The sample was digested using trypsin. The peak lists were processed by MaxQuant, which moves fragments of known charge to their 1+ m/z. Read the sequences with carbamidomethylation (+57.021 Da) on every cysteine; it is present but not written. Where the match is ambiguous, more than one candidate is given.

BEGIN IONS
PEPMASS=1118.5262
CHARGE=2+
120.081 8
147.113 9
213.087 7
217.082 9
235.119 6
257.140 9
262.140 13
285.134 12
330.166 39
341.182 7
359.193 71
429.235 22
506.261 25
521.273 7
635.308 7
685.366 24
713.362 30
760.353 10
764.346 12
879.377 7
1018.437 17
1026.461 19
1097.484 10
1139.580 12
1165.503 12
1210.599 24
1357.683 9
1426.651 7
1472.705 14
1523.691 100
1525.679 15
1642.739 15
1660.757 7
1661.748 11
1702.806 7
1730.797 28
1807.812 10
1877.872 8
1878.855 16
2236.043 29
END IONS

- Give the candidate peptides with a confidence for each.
  TDLVFHPSELAFDEEFPDK
Probability: 99%

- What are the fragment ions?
  120.08 -> F immonium | 147.11 -> y1 | 213.09 -> internal-PD | 217.08 -> b2 | 235.12 -> internal-HP | 257.14 -> internal-FH-CO | 262.14 -> y2 | 285.13 -> internal-FH | 330.17 -> b3 | 341.18 -> y3-H2O | 359.19 -> y3 | 429.24 -> b4 | 506.26 -> y4 | 635.31 -> y5 | 685.37 -> a6 | 713.36 -> b6 | 764.35 -> y6 | 879.38 -> y7 | 1097.48 -> y9 | 1139.58 -> b10 | 1210.60 -> b11 | 1357.68 -> b12 | 1426.65 -> y12 | 1472.71 -> b13 | 1523.69 -> y13 | 1642.74 -> y14-H2O | 1660.76 -> y14 | 1661.75 -> y14 M+1 | 1702.81 -> a15 | 1730.80 -> b15 | 1807.81 -> y15 | 1877.87 -> b16 | 2236.04 -> p

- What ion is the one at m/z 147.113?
  m/z 147.113 represents y1, namely the last residue (K), charge 1+.

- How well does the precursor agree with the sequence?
  Since the calculated m/z is 1118.5259, the error works out to +0.3 ppm.

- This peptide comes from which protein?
  Sortilin-related receptor (LOC113495973, A0A7E5VR08, Trichoplusia ni), residues 364 to 382.

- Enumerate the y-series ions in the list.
  y1, y2, y3, y4, y5, y6, y7, y9, y12, y13, y14 and y15.